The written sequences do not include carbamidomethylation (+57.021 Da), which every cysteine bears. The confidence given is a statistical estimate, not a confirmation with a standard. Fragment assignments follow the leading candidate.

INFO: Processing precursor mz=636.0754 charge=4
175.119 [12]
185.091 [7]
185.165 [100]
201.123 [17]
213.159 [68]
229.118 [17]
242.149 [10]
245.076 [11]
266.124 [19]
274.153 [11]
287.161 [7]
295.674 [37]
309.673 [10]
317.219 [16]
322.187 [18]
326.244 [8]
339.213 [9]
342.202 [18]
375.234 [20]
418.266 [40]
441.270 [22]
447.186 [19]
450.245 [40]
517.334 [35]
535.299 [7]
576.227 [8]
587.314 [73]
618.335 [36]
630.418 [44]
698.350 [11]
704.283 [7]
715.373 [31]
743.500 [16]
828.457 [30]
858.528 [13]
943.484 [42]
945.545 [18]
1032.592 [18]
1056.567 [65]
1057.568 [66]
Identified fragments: 317.22 (y(3)) | 418.27 (y(4)) | 517.33 (y(5)) | 630.42 (y(6)) | 743.50 (y(7)) | 858.53 (y(8)) | 1032.59 (y(10)) | 322.19 (b(3)) | 450.25 (b(4)) | 274.15 (b(5)++) | 618.34 (b(6)) | 309.67 (b(6)++) | 201.12 (y(4)-NH3++) | 342.20 (int DIL) | 447.19 (int PSFD) | 576.23 (int PSFDE) | 704.28 (int PSFDEQ)
Rank 1: AIHQPAPSFDEQSTSSDILVTGIK - secure
Mods: none; Precursor mass error: -1.3 ppm; Bond coverage: 11 of 23; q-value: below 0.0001; From protein: ATP synthase subunit beta (atpD, Q5LNP1); Protein positions: 110-133; Protein's organism: Ruegeria pomeroyi; Observed mass: 2540.272 Da
Likely interfering peptide: VILDIQPDLSR (2+), giving 175.12 (y(1)) | 213.16 (b(2)) | 326.24 (b(3)) | 375.23 (y(3)) | 441.27 (b(4)) | 587.31 (y(5)) | 715.37 (y(6)) | 828.46 (y(7)) | 943.48 (y(8)) | 1056.57 (y(9))

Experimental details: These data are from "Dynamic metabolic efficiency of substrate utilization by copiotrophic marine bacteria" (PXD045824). Organisms in this study: Alteromonas macleodii and Ruegeria pomeroyi DSS-3. Conditions of this sample: strain: DSS-3; material: cells; medium: acetate. The digesting enzyme was trypsin. Instrument = Orbitrap Fusion.